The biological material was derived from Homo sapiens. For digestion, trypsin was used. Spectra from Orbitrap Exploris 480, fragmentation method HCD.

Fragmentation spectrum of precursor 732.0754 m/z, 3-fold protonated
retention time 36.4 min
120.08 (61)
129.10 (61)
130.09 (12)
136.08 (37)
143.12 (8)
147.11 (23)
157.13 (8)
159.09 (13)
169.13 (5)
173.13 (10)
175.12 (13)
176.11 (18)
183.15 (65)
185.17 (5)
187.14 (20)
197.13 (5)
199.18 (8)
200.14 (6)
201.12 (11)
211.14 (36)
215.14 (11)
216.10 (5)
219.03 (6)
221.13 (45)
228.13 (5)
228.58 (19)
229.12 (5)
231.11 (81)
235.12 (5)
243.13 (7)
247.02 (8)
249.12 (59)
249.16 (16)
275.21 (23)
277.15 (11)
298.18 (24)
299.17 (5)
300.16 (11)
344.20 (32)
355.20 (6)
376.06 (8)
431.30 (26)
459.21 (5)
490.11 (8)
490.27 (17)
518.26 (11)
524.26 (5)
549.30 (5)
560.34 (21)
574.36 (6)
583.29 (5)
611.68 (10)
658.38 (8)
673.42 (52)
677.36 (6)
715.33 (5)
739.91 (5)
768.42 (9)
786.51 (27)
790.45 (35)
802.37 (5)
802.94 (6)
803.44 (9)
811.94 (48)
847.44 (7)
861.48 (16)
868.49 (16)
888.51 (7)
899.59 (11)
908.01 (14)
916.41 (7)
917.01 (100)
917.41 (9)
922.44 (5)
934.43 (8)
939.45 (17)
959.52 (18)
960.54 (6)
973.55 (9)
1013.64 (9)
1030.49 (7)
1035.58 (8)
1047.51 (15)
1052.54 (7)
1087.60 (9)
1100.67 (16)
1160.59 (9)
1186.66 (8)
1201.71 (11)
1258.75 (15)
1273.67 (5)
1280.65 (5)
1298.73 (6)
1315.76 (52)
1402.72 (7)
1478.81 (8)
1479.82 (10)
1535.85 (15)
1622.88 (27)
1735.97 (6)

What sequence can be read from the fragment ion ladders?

At charge 3+, a precursor m/z of 732.0754 gives a neutral mass of 2193.204 Da.

Take water plus a proton (19.018) as the start and read the y series from the C-terminus:
y1 147.11: +128.09 = K
y2 275.21: +128.10 = K
y 431.30: +156.09 = a gap consistent with R, or G + V
y 560.34: +129.04 = E
y 673.42: +113.08 = L/I
y 786.51: +113.09 = L/I
y 899.59: +113.08 = L/I
y 1013.64: +114.05 = N
y 1100.67: +87.03 = S
y 1201.71: +101.04 = T
y 1258.75: +57.04 = G
y 1315.76: +57.01 = G
y 1478.81: +163.05 = Y
y 1535.85: +57.04 = G
y 1622.88: +87.03 = S
y 1735.97: +113.09 = L/I
From: last y ion; to: whole peptide (MH+); difference: 458.24 = a gap of unknown composition

Result: [458.24 Da]LSGYGGTSNLLLE[156.09 Da]KK, incomplete where a mass is shown. Leu and Ile weigh the same, so both are written L.

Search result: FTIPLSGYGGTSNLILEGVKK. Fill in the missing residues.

FTIP weighs 458.253, for the gap of 458.24.
GV weighs 156.090, for the gap of 156.09.
The whole peptide comes to 2193.205 Da, against 2193.204 measured.

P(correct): 99%
Ion assignments: 147.11 y1; 275.21 y2; 431.30 y4; 560.34 y5; 673.42 y6; 786.51 y7; 899.59 y8; 1013.64 y9; 1100.67 y10; 1201.71 y11; 1258.75 y12; 1315.76 y13; 658.38 y13²⁺; 1478.81 y14; 739.91 y14²⁺; 1535.85 y15; 768.42 y15²⁺; 1622.88 y16; 811.94 y16²⁺; 1735.97 y17; 868.49 y17²⁺; 917.01 y18²⁺; 611.68 y18³⁺; 973.55 y19²⁺; 249.12 b2; 129.10 y1-H2O; 130.09 y1-NH3; 1298.73 y13-NH3; 802.94 y16-H2O²⁺; 908.01 y18-H2O²⁺; 231.11 b2-H2O; 344.20 b3-H2O; 221.13 a2; 173.13 internal-LS-CO; 183.15 internal-IP-CO; 187.14 internal-TI-CO; 197.13 internal-TI-H2O; 200.14 internal-NL-CO; 201.12 internal-LS; 211.14 internal-IP; 215.14 internal-TI; 216.10 internal-GGT; 228.13 internal-NL; 243.13 internal-LE; 298.18 internal-PLS; 300.16 internal-LEG; 355.20 internal-PLSG; 518.26 internal-PLSGY; 120.08 imm. F; 136.08 imm. Y; 803.44 y16-H2O²⁺ M+1; 1479.82 y14 M+1